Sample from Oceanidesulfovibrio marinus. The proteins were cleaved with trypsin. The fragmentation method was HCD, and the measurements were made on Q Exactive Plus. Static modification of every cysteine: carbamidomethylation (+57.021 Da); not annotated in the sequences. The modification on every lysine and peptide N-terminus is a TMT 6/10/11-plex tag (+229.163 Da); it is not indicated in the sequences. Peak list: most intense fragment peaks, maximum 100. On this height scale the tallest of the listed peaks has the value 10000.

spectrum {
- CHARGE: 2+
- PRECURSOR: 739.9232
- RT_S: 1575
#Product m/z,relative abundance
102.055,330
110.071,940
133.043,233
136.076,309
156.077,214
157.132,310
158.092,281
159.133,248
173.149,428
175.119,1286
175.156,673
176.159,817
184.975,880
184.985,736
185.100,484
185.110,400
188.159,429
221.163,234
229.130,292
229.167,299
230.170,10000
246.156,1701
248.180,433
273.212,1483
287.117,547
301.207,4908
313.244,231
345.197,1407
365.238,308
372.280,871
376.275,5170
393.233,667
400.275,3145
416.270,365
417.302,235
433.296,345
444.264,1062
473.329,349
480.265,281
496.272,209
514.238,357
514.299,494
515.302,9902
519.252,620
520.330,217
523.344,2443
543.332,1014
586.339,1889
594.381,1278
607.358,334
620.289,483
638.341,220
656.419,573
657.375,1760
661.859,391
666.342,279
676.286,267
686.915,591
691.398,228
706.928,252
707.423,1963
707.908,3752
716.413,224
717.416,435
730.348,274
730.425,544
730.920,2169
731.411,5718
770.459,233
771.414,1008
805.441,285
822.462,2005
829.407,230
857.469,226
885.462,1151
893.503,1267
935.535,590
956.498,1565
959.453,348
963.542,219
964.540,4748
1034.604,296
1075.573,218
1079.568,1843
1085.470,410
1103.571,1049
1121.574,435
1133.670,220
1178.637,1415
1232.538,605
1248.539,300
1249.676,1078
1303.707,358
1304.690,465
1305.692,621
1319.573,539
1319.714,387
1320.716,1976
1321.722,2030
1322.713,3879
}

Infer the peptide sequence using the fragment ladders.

Converting the precursor at m/z 739.9232 (2+) to neutral mass gives 1477.832 Da.

y series (read from the C-terminus; start 19.018, water plus a proton):
y1 376.275: +357.257 = K(+229.16)
y2 523.344: +147.069 = F
y3 594.381: +71.037 = A
y5 822.462: +228.081 = a gap (could be M + P, or N + N, in either order)
y6 893.503: +71.041 = A
y7 964.540: +71.037 = A
y8 1079.568: +115.028 = D
y9 1178.637: +99.069 = V
Difference between MH+ and the last y ion: 300.20 = A with the terminal +229.16

Series: b; read from: N-terminus; start: a proton (1.007):
b1 301.207: +300.200 = A with the terminal +229.16
b2 400.275: +99.068 = V
b3 515.302: +115.027 = D
b4 586.339: +71.037 = A
b5 657.375: +71.036 = A
b6 771.414: +114.039 = N
b7 885.462: +114.048 = N
b8 956.498: +71.036 = A
b9 1103.571: +147.073 = F
What remains between the final b ion and the whole peptide (MH+, less water)? 357.26 = K(+229.16)

Matched to AVDAANNAFK, 1477.829 Da calc.

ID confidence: 99%
Peak assignments:
  230.170 tag ion
  515.302 b3
  731.411 precursor-NH3 2+
  376.275 y1
  301.207 b1
  964.540 y7
  400.275 b2
  523.344 y2
  730.920 precursor-H2O 2+
  822.462 y5
  586.339 b4
  1079.568 y8
  657.375 b5
  956.498 b8
  273.212 a1
  1178.637 y9
  594.381 y3
  893.503 y6
  885.462 b7
  1103.571 b9
  771.414 b6
  372.280 a2
  805.441 y5-NH3
  691.398 y4-NH3
  857.469 a7
  1075.573 a9